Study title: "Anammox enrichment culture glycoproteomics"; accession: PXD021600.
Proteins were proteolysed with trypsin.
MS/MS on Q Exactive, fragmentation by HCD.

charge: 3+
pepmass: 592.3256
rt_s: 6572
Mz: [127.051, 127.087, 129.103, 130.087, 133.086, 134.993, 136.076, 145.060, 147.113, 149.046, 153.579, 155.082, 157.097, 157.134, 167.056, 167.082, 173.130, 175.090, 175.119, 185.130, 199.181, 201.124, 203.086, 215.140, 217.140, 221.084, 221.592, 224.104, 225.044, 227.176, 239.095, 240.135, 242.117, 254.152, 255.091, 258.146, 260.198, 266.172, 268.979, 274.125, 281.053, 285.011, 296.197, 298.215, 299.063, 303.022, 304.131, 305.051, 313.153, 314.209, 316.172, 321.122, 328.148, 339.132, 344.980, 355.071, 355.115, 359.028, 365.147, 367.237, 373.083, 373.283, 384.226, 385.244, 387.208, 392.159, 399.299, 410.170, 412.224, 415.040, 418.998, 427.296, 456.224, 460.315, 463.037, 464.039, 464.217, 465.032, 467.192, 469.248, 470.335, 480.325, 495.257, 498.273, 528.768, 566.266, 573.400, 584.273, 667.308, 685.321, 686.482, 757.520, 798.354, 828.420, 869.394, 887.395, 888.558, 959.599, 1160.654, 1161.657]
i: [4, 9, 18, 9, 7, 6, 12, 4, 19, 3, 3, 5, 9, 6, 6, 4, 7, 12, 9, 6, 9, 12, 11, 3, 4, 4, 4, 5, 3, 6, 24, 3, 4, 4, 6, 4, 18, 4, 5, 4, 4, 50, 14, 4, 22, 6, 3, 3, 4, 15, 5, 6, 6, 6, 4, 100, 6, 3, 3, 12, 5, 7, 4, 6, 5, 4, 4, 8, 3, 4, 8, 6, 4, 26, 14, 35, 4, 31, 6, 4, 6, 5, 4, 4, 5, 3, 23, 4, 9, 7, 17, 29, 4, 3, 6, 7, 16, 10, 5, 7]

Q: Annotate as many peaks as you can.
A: 147.11 (y1) | 260.20 (y2) | 373.28 (y3) | 460.32 (y4) | 573.40 (y5) | 686.48 (y6) | 757.52 (y7) | 888.56 (y8) | 959.60 (y9) | 584.27 (b7) | 685.32 (b8) | 887.40 (b10) | 129.10 (y1-H2O) | 130.09 (y1-NH3) | 339.13 (b4-H2O) | 410.17 (b5-H2O) | 467.19 (b6-H2O) | 667.31 (b8-H2O) | 798.35 (b9-H2O) | 869.39 (b10-H2O) | 145.06 (a2) | 242.12 (a3) | 240.14 (int GVT-H2O) | 258.15 (int GVT) | 274.13 (int AMA) | 296.20 (int LIS-H2O) | 298.22 (int ALI) | 304.13 (int TMA) | 313.15 (int GPSA) | 314.21 (int LIS) | 316.17 (int MAL) | 385.24 (int ALIS) | 387.21 (int AMAL) | 427.30 (int LISL)

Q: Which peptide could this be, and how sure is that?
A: DGPSAGVTMAMALISLLK [probable]

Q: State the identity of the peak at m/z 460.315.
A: The peak at m/z 460.315 is the ion y4, which here means the last 4 residues (SLLK), charge 1+.

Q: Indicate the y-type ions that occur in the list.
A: y1, y2, y3, y4, y5, y6, y7, y8 and y9.